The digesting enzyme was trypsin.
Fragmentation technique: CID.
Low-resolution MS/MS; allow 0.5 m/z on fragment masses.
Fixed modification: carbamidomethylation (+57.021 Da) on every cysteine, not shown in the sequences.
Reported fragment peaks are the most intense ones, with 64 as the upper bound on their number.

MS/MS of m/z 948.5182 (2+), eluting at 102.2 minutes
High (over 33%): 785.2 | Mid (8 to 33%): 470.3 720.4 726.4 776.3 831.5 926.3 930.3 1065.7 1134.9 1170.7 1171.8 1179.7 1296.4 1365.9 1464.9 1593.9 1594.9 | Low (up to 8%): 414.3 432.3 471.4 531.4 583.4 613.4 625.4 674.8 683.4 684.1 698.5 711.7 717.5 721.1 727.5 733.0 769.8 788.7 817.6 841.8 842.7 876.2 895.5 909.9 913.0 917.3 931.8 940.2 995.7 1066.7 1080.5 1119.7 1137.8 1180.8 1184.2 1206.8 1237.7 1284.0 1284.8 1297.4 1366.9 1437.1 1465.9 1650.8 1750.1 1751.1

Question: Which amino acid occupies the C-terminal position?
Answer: Lysine (K).

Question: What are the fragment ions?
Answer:
432.3 y4
531.4 y5 +V
717.5 y6 +W
831.5 y7 +N
1170.7 y10 +PEI
720.4 y12^2 +RI
785.2 y13^2 +E
842.7 y14^2 +D
613.4 b5
726.4 b6 +I
1065.7 b9 +PEI
1179.7 b10 +N
1365.9 b11 +W
1464.9 b12 +V
1593.9 b13 +E
1650.8 b14 +G
1750.1 b15 +V
414.3 y4-H2O
776.3 y13-H2O^2
698.5 a6
727.5 b6 iso1
1066.7 b9 iso1
1171.8 y10 iso1
1180.8 b10 iso1
1366.9 b11 iso1
1465.9 b12 iso1
1594.9 b13 iso1
1751.1 b15 iso1

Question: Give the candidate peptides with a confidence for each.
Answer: LVDERIPEINWVEGVK - 99%

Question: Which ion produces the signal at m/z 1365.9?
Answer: The signal at m/z 1365.9 corresponds to b11, namely the first 11 residues (LVDERIPEINW), charge 1+.

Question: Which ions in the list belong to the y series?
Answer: y4, y5, y6, y7, y10, y12, y13 and y14.

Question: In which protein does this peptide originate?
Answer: Haloacid dehalogenase-like hydrolase (NWMN_0517, A0A0H3K6G3), residues 90 to 105.

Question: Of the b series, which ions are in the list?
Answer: b5, b6, b9, b10, b11, b12, b13, b14 and b15.